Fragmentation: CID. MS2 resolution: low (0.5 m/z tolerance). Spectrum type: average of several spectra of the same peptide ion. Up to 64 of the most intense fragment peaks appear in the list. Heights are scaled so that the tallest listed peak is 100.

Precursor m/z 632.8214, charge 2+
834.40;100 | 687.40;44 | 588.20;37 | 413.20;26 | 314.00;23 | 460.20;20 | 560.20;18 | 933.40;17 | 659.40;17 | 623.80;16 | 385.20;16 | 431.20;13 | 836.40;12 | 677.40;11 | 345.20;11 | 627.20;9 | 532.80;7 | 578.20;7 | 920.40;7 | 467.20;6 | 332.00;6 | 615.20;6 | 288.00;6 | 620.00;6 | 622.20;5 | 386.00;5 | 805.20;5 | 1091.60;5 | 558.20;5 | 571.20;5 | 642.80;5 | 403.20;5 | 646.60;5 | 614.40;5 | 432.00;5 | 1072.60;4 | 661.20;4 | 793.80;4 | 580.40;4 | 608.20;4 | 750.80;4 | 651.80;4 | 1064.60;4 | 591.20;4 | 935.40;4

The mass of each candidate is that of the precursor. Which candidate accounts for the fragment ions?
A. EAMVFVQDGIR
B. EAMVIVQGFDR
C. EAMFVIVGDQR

Answer: A (EAMVFVQDGIR). The number of matched b and y ions is 16 for A, 8 for B and 8 for C.

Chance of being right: 99%
Marked peaks: 288.00: y2 | 314.00: b3-H2O | 332.00: b3 | 345.20: y3 | 403.20: a4 | 413.20: b4-H2O | 431.20: b4 | 460.20: y4 | 467.20: y8 2+ | 532.80: y9 2+ | 560.20: b5-H2O | 571.20: y5-NH3 | 578.20: b5 | 588.20: y5 | 623.80: precursor-H2O 2+ | 659.40: b6-H2O | 677.40: b6 | 687.40: y6 | 805.20: b7 | 834.40: y7 | 920.40: b8 | 933.40: y8 | 1064.60: y9 | 1072.60: b10-H2O